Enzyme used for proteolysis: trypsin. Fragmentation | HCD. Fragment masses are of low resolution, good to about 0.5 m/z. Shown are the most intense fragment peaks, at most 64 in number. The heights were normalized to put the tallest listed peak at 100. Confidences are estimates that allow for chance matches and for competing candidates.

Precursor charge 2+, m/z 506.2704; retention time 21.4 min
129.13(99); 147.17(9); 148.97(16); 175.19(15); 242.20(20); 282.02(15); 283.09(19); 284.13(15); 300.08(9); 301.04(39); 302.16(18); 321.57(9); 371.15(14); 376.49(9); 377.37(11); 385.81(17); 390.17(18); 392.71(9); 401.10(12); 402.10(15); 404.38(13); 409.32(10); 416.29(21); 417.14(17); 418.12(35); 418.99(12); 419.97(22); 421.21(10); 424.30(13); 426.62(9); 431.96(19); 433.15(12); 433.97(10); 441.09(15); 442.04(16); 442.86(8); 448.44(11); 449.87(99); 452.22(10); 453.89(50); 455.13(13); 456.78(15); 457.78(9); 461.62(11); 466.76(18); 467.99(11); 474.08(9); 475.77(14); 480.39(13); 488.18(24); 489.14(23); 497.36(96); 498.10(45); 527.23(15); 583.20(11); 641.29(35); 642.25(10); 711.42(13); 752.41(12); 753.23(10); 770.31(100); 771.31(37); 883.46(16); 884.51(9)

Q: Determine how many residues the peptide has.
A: Residue count: 8.

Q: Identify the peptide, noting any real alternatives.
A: LKENHQSR (0.99)

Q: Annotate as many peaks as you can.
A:
m/z 175.19: y1
m/z 242.20: b2
m/z 371.15: b3
m/z 385.81: y6++
m/z 390.17: y3
m/z 449.87: y7++
m/z 497.36: parent-H2O++
m/z 498.10: parent-NH3++
m/z 527.23: y4
m/z 641.29: y5
m/z 642.25: y5 13C
m/z 770.31: y6
m/z 771.31: y6 13C